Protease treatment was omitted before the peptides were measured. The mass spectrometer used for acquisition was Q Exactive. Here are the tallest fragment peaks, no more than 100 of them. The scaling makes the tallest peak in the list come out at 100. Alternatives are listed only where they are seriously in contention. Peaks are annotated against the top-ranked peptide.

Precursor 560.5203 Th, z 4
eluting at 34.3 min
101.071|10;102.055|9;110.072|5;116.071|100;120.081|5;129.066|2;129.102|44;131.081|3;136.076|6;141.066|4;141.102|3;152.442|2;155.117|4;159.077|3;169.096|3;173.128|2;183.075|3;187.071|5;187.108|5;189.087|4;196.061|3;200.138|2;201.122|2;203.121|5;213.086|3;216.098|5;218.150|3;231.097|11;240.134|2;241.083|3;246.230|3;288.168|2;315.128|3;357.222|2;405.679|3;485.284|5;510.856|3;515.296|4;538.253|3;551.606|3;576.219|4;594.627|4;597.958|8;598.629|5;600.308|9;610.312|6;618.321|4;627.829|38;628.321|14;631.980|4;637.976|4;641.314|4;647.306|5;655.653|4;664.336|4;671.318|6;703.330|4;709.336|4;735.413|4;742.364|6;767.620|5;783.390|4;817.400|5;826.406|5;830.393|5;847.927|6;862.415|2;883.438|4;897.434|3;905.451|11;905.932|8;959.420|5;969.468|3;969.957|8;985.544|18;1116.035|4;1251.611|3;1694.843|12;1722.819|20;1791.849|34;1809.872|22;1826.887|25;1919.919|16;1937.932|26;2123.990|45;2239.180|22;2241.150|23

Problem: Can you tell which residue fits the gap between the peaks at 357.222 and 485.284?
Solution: The residue matching the gap of 128.062 is glutamine (Q), residue mass 128.059.

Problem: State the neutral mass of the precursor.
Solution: Result 2238.052 Da; calc: (m/z − 1.00728) × 4.

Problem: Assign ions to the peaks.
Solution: 101.071 -> immonium Q, 102.055 -> immonium E, 116.071 -> y1+, 120.081 -> immonium F, 131.081 -> int(SA-CO), 141.066 -> int(SA-H2O), 159.077 -> int(SA), 173.128 -> int(SL-CO), 187.071 -> int(AD), 201.122 -> int(SL), 213.086 -> y2-H2O+, 216.098 -> int(SQ), 231.097 -> y2+, 315.128 -> int(QAD), 357.222 -> b3+, 485.284 -> b4+, 600.308 -> b5+, 817.400 -> b14-H2O++, 826.406 -> b14++, 830.393 -> b7+, 905.451 -> b16++, 969.468 -> b17++, 1694.843 -> a15+, 1722.819 -> b15+, 1791.849 -> b16-H2O+, 1809.872 -> b16+, 1919.919 -> b17-H2O+, 1937.932 -> b17+, 2123.990 -> b19+

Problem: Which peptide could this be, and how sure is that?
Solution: RSLQDTEEKSRSFSASQADP (0.99)

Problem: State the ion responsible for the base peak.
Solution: The identity of the m/z 116.071 peak is y1+: the last residue (P), charge 1+.

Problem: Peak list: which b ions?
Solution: b3, b4, b5, b7, b14, b15, b16, b17 and b19.

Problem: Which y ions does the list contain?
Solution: y1 and y2.

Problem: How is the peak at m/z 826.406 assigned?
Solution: m/z 826.406 is labelled b14++, which refers to the first 14 residues (RSLQDTEEKSRSFS), charge 2+.